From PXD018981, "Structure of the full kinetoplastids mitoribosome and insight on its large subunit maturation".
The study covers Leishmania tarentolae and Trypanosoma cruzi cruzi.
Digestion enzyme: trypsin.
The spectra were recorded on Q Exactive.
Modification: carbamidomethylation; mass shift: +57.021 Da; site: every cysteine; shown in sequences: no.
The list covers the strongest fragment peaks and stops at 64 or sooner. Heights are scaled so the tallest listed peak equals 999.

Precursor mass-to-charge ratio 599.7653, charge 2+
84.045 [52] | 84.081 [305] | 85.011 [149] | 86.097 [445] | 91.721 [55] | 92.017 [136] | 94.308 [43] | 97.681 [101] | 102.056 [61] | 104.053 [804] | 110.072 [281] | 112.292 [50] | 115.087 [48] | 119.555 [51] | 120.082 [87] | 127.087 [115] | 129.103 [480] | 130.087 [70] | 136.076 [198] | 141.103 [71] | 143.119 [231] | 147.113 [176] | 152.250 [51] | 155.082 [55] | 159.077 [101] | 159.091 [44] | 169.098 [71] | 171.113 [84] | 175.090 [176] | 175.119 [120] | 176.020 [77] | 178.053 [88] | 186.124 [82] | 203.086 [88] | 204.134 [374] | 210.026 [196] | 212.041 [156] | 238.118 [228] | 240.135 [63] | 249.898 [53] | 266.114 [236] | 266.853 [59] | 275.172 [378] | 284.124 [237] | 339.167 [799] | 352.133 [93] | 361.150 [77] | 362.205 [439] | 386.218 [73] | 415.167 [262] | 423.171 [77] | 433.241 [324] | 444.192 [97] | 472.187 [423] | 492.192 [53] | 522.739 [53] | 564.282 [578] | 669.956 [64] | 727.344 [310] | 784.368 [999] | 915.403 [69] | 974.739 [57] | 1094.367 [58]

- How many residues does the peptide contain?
  Number of residues: 12.

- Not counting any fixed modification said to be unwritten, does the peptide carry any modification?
  Yes, list cyclisation to pyroglutamate on the N-terminus.

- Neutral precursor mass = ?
  It comes to 1197.516 Da, via (m/z − 1.00728) × 2.

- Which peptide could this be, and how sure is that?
  [Gln->pyro-Glu]-QTAMGYMASAGK
P(correct): 0.99

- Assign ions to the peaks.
  84.05 = a1; 84.08 = K-NH3 immonium; 104.05 = M immonium; 129.10 = y1-H2O; 130.09 = y1-NH3; 136.08 = Y immonium; 147.11 = y1; 159.08 = AS internal; 175.09 = AM-CO internal; 186.12 = y2-H2O; 203.09 = AM internal; 204.13 = y2; 266.11 = b3-H2O; 275.17 = y3; 284.12 = b3; 352.13 = MGY internal; 362.21 = y4; 415.17 = b4; 423.17 = AMGY internal; 433.24 = y5; 444.19 = a5; 472.19 = b5; 564.28 = y6; 727.34 = y7; 784.37 = y8; 915.40 = y9

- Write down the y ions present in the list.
  y1, y2, y3, y4, y5, y6, y7, y8 and y9.